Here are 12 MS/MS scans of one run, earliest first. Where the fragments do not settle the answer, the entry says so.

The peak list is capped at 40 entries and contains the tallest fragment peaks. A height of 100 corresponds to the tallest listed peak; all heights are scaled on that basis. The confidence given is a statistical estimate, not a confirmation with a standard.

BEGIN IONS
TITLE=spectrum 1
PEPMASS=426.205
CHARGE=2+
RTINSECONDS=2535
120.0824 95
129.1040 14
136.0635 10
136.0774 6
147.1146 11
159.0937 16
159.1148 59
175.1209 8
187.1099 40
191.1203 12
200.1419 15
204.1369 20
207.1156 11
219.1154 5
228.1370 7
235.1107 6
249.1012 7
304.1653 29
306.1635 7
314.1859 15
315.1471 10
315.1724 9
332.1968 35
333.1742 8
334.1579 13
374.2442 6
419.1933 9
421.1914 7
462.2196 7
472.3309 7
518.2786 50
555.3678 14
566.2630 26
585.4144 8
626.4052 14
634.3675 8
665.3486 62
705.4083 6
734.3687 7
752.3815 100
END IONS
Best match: DGLFDER
ID confidence: 98%
Other possibilities: -
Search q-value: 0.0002
Fragment annotation:
| m/z | ion |
|---|---|
| 120.0824 | imm F |
| 175.1209 | y1 |
| 304.1653 | y2 |
| 419.1933 | y3 |
| 566.2630 | y4 |

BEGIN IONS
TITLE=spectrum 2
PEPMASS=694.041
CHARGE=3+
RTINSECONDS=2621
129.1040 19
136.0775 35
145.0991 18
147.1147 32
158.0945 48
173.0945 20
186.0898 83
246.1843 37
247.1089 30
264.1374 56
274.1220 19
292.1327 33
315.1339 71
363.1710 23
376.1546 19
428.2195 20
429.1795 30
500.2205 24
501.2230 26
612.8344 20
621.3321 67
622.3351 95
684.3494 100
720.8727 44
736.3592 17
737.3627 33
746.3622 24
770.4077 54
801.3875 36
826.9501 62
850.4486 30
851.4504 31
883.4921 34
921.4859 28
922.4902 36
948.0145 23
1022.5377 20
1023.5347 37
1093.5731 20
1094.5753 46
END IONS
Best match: NAEILVTDSHQNQLLTQR
ID confidence: 90%
Other possibilities: -
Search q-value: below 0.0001; Protein match: Zinc ABC transporter substrate-binding protein (KII88_09515, A0AB35G1I2)
Fragment annotation:
| m/z | ion |
|---|---|
| 158.0945 | a2 |
| 186.0898 | b2 |
| 315.1339 | b3 |
| 428.2195 | b4 |
| 612.8344 | y10^2 |
| 720.8727 | y12^2 |
| 770.4077 | y13^2 |
| 826.9501 | y14^2 |
| 883.4921 | y15^2 |
| 948.0145 | y16^2 |

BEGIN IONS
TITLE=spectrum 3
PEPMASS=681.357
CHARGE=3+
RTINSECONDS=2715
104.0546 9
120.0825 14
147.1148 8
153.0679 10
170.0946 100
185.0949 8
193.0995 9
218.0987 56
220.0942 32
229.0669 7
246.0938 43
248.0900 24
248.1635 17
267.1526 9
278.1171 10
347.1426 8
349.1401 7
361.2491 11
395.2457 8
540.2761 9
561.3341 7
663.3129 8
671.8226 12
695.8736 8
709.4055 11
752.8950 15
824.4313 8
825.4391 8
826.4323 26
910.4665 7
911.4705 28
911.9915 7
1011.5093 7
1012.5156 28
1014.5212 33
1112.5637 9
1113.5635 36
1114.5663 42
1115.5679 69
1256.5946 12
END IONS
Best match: GYGIFNHTYAEYRPVVR
ID confidence: 90%
Other possibilities: -
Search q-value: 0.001
Fragment annotation:
| m/z | ion |
|---|---|
| 120.0825 | imm F |
| 193.0995 | a2 |
| 278.1171 | b3 |
| 395.2457 | y6^2 |
| 695.8736 | y11^2 |
| 752.8950 | y12^2 |
| 826.4323 | y13^2 |

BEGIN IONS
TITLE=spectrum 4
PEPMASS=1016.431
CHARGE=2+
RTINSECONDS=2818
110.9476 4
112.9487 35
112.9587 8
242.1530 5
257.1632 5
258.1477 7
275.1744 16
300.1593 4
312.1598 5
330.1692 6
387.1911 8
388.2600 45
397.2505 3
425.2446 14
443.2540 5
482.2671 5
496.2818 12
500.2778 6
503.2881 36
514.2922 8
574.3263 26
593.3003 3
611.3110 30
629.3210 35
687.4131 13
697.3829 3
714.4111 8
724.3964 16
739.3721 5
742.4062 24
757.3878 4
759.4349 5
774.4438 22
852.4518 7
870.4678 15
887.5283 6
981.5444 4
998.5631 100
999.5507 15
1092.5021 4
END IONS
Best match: TNMDEFAMGGSTETSYYK
ID confidence: 60%
Other possibilities: another sequence or form, probability 40%
Fragment annotation:
| m/z | ion |
|---|---|
| 1092.5021 | y10 |

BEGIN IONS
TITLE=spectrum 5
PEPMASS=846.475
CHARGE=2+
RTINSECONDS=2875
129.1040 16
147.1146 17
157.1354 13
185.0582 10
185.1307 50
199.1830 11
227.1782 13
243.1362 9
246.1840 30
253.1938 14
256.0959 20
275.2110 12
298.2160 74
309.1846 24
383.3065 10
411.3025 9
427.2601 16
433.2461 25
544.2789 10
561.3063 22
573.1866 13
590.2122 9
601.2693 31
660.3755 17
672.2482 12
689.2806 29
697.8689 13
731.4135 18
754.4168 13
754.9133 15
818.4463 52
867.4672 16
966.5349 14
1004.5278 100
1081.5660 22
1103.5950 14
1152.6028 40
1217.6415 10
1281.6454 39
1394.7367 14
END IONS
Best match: LALLEADVNYDTVKK
ID confidence: 99%
Other possibilities: -
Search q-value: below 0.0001
Fragment annotation:
| m/z | ion |
|---|---|
| 129.1040 | y1-H2O |
| 147.1146 | y1 |
| 157.1354 | a2 |
| 185.1307 | b2 |
| 275.2110 | y2 |
| 298.2160 | b3 |
| 383.3065 | a4 |
| 411.3025 | b4 |
| 427.2601 | internal ALLE |
| 697.8689 | y12^2 |
| 754.4168 | y13^2 |
| 754.9133 | y13^2 M+1 |
| 867.4672 | y7 |
| 966.5349 | y8 |
| 1081.5660 | y9 |
| 1152.6028 | y10 |
| 1281.6454 | y11 |
| 1394.7367 | y12 |
Likely also present: DSASDNVWSAVQSAQK [z=2] - y4 433.2461, y5 561.3063, b6 590.2122, y6 660.3755, b7 689.2806, y7 731.4135, y8 818.4463, y9 1004.5278, y10 1103.5950, y11 1217.6415

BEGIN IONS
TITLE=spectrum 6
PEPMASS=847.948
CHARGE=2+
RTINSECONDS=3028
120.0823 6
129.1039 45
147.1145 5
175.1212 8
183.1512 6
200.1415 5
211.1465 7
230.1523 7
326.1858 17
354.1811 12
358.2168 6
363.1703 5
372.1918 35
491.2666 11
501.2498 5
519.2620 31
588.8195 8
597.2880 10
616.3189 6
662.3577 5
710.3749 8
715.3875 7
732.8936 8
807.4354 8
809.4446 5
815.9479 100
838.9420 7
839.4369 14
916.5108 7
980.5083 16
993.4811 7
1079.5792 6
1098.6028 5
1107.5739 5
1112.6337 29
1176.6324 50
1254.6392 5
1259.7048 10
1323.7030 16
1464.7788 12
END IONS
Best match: KAGDFPVGNVIFM[+15.9949]QR
ID confidence: 99%
Other possibilities: -
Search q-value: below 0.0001; Protein match: VOC family protein (KII88_01870, A0AB35FXA3)
Fragment annotation:
| m/z | ion |
|---|---|
| 120.0823 | imm F |
| 175.1212 | y1 |
| 200.1415 | b2 |
| 354.1811 | b4-H2O |
| 372.1918 | b4 |
| 491.2666 | a5 |
| 501.2498 | b5-H2O |
| 519.2620 | b5 |
| 588.8195 | y10^2 |
| 597.2880 | y4 |
| 616.3189 | b6 |
| 662.3577 | y11^2 |
| 710.3749 | y5 |
| 715.3875 | b7 |
| 809.4446 | y6 |
| 815.9479 | prec-CH4SO^2 |
| 838.9420 | prec-H2O^2 |
| 839.4369 | prec-NH3^2 |
| 916.5108 | y8-CH4SO |
| 980.5083 | y8 |
| 1079.5792 | y9 |
| 1098.6028 | b11 |
| 1112.6337 | y10-CH4SO |
| 1176.6324 | y10 |
| 1259.7048 | y11-CH4SO |
| 1323.7030 | y11 |

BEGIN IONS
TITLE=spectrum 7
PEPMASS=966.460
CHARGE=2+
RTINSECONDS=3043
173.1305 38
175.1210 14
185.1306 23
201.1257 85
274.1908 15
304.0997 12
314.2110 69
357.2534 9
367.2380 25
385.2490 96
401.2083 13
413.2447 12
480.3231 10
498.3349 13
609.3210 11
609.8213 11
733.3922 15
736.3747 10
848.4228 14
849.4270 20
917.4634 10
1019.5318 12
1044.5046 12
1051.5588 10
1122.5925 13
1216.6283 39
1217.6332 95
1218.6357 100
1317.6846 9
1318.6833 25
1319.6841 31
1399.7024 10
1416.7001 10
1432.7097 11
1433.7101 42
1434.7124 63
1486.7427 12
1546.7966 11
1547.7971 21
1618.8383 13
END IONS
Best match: MGDAASGGYATTITMSELR
ID confidence: 90%
Other possibilities: -
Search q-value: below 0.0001
Fragment annotation:
| m/z | ion |
|---|---|
| 175.1210 | y1 |
| 304.0997 | b3 |
| 736.3747 | y6 |
| 1051.5588 | y9 |
| 1122.5925 | y10 |
| 1399.7024 | y13 |
| 1486.7427 | y14 |

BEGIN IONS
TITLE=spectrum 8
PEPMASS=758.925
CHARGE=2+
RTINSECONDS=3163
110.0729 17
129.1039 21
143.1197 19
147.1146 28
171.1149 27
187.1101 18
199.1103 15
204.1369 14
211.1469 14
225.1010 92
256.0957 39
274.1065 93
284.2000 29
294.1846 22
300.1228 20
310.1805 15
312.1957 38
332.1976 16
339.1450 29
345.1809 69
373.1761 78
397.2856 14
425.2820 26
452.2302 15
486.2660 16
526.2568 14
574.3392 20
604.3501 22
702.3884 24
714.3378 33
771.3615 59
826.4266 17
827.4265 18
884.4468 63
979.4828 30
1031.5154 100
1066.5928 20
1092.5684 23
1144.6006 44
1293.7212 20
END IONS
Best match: IPTIIM[+15.9949]MAGLQGAGK
ID confidence: 50%
Other possibilities: IPTIIMM[+15.9949]AGLQGAGK, probability 45%
The peaks do not settle the modification site.
Fragment annotation (first sequence):
| m/z | ion |
|---|---|
| 129.1039 | y1-H2O |
| 147.1146 | y1 |
| 187.1101 | y2-NH3 |
| 204.1369 | y2 |
| 211.1469 | b2 |
| 284.2000 | a3 |
| 294.1846 | b3-H2O |
| 312.1957 | b3 |
| 332.1976 | y4 |
| 397.2856 | a4 |
| 425.2820 | b4 |
| 702.3884 | y14^2 |
| 979.4828 | y10 |
| 1092.5684 | y11 |

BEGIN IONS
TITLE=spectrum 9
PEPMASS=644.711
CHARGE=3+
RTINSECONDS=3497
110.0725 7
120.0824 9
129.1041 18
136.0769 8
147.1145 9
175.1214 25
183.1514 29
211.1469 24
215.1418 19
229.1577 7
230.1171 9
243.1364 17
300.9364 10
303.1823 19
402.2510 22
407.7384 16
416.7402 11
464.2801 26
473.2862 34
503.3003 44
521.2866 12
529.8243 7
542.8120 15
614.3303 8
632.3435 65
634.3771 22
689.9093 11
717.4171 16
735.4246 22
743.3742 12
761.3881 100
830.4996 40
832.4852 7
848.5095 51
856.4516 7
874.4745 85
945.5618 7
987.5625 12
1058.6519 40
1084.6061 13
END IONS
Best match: GNVIHITLPIIEETVQR
ID confidence: 99%
Other possibilities: -
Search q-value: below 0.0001; Protein match: Replication-associated recombination protein A (KII88_08660, A0AB35G1B3)
Fragment annotation:
| m/z | ion |
|---|---|
| 110.0725 | imm H |
| 175.1214 | y1 |
| 183.1514 | internal LP-CO |
| 211.1469 | internal LP |
| 215.1418 | internal IT |
| 243.1364 | internal IE |
| 303.1823 | y2 |
| 402.2510 | y3 |
| 464.2801 | b9-H2O^2 |
| 473.2862 | b9^2 |
| 503.3003 | y4 |
| 521.2866 | b5 |
| 529.8243 | b10^2 |
| 542.8120 | y9^2 |
| 614.3303 | y5-H2O |
| 632.3435 | y5 |
| 634.3771 | b6 |
| 717.4171 | b7-H2O |
| 735.4246 | b7 |
| 743.3742 | y6-H2O |
| 761.3881 | y6 |
| 830.4996 | b8-H2O |
| 848.5095 | b8 |
| 874.4745 | y7 |
| 945.5618 | b9 |
| 987.5625 | y8 |
| 1058.6519 | b10 |
| 1084.6061 | y9 |

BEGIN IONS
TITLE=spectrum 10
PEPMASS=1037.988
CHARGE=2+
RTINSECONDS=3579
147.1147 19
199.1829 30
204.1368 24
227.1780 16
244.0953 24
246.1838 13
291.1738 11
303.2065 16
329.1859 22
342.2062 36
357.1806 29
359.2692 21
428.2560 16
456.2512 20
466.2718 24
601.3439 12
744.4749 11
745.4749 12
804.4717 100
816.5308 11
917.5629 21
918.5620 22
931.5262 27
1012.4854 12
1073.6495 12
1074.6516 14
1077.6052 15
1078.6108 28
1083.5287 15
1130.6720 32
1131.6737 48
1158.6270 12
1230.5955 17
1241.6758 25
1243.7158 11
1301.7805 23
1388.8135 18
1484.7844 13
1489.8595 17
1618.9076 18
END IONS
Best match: GAAGGDESSLFAADLLDM[+15.9949]YR
ID confidence: 60%
Other possibilities: another sequence or form, probability 40%
Fragment annotation:
| m/z | ion |
|---|---|
| 1012.4854 | y8 |
| 1083.5287 | y9 |
| 1230.5955 | y10 |

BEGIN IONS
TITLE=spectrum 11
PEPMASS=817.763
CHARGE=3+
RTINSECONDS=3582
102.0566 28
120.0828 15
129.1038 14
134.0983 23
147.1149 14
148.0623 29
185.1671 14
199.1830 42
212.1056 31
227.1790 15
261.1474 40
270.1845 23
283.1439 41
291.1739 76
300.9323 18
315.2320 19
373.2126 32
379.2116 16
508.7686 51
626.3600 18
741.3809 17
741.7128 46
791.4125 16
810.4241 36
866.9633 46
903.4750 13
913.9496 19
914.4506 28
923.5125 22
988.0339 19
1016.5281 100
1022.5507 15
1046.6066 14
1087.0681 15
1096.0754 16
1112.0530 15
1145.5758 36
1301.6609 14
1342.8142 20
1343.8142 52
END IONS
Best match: LQHALANTYLEHLDIIESELE
ID confidence: 90%
Other possibilities: -
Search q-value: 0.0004; Protein match: PadR family transcriptional regulator (C122C_1173, A0A9Q3SX08)
Fragment annotation:
| m/z | ion |
|---|---|
| 102.0566 | imm E |
| 148.0623 | y1 |
| 261.1474 | y2 |
| 379.2116 | b3 |
| 810.4241 | b14^2 |
| 866.9633 | b15^2 |
| 923.5125 | b16^2 |
| 988.0339 | b17^2 |
| 1022.5507 | b18-H2O^2 |
| 1087.0681 | b19-H2O^2 |
| 1096.0754 | b19^2 |
Likely also present: VLDGAVAVLDGAAGVEPQTETVWR [z=3] - b7 626.3600, y6 791.4125, y8 1016.5281, y9 1145.5758, y11 1301.6609

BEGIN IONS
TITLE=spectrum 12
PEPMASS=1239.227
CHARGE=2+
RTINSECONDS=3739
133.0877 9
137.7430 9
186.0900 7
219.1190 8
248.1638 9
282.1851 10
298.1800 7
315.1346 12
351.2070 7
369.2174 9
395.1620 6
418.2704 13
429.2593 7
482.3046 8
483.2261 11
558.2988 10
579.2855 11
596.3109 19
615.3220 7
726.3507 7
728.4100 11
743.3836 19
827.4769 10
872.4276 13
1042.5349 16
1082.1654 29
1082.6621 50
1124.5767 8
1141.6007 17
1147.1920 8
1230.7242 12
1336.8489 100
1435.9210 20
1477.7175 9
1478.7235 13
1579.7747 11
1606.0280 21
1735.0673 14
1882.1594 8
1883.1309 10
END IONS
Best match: ANEPALFEGLVPATARPVLLGITK
ID confidence: 90%
Other possibilities: -
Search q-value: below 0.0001
Fragment annotation:
| m/z | ion |
|---|---|
| 186.0900 | b2 |
| 248.1638 | y2 |
| 282.1851 | internal PAL |
| 315.1346 | b3 |
| 369.2174 | internal VPAT |
| 395.1620 | b4-NH3 |
| 418.2704 | y4 |
| 483.2261 | b5 |
| 558.2988 | internal PALFE |
| 579.2855 | b6-NH3 |
| 596.3109 | b6 |
| 615.3220 | internal PALFEG |
| 726.3507 | b7-NH3 |
| 743.3836 | b7 |
| 872.4276 | b8 |
| 1042.5349 | b10 |
| 1082.1654 | y21^2 |
| 1082.6621 | y21^2 M+1 |
| 1124.5767 | b11-NH3 |
| 1141.6007 | b11 |
| 1230.7242 | prec-NH3^2 |
| 1336.8489 | y13 |
| 1435.9210 | y14 |
| 1606.0280 | y16 |
| 1735.0673 | y17 |

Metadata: Sample details: material: bacterial cells; medium: meat simulation medium; time: exponential growth phase. Digestion was done with trypsin. Fragmentation by HCD; spectra measured on Q Exactive HF-X.